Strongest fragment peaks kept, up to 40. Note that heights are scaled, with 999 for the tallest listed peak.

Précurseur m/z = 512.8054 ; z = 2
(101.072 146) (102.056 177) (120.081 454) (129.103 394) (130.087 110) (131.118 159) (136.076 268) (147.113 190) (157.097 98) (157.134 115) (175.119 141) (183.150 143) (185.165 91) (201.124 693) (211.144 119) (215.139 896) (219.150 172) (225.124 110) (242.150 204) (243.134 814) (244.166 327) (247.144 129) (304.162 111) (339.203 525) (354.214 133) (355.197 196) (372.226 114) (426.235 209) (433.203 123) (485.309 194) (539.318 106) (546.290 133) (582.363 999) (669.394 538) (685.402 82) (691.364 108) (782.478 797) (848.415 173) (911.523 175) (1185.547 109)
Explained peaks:
imm Q 101.072
y1-H2O 129.103
y1-NH3 130.087
y1 147.113
int(PI-CO) 183.150
int(LS) 201.124
int(PI) 211.144
a2 215.139
b2-H2O 225.124
int(IQ) 242.150
b2 243.134
y2 244.166
int(PIQ) 339.203
y3-H2O 354.214
y3-NH3 355.197
y3 372.226
int(SPIQ) 426.235
y4 485.309
y5 582.363
y6 669.394
y7 782.478
y8 911.523
Ranked matches:
1) LQ[Deamidated]LSPIQPK (very strong)
Modifications: deamidation on Q2
Theoretical neutral mass: 1023.5964 Da
Share of listed intensity explained: 74%
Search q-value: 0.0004
Protein match: Variant surface glycoprotein MITAT 1.2 (P26332)
Location: 173-181
Residues the ladder does not order: none

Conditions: The sample is from Trypanosoma brucei. The sample: material: cells; time: bloodstream form. The enzyme used for digestion was trypsin. The measurements were made on Q Exactive. Fragment peaks have been charge-reduced to 1+ wherever their charge could be determined.